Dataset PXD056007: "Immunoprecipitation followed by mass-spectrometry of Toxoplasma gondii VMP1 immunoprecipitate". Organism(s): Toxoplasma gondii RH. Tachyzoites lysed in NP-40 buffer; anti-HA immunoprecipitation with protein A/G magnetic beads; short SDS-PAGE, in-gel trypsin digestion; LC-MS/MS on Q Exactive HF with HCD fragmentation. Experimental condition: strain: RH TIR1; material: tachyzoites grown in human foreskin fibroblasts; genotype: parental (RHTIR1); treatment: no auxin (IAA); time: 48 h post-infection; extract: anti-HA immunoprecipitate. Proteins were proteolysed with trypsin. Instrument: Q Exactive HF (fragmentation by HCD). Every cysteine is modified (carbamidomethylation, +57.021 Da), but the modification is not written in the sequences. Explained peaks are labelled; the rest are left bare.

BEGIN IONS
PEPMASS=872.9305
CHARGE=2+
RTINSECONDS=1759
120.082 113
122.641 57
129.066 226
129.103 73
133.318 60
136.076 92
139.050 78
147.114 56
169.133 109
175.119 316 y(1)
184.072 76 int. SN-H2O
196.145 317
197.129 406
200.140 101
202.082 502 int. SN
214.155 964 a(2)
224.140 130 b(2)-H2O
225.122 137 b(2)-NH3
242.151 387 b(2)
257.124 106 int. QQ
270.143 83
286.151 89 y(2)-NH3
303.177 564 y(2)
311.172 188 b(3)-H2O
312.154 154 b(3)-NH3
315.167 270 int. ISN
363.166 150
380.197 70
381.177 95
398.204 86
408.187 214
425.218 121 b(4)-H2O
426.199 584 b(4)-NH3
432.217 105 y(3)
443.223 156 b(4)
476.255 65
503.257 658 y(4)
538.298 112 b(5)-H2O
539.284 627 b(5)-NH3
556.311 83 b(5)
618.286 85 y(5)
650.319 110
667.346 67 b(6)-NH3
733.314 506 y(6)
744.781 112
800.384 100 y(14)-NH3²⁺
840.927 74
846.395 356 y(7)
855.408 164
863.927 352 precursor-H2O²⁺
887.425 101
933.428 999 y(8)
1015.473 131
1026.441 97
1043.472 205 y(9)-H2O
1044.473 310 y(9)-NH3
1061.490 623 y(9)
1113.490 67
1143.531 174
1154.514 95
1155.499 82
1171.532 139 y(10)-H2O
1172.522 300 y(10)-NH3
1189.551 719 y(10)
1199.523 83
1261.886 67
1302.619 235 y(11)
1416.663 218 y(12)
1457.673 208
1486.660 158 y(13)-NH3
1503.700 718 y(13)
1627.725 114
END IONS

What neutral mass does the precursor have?
Multiplying (m/z − 1.00728) by 2 gives a neutral mass of 1743.846 Da.

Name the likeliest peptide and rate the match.
QISNLQQSIS[Formyl]DAEQR
Conf.: probable
Not ruled out: none

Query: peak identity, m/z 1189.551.
That peak, m/z 1189.551, is y(10): the last 10 residues (QQSISDAEQR), charge 1+.

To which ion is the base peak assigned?
m/z 933.428 is identified as y(8), representing the last 8 residues (SISDAEQR), charge 1+.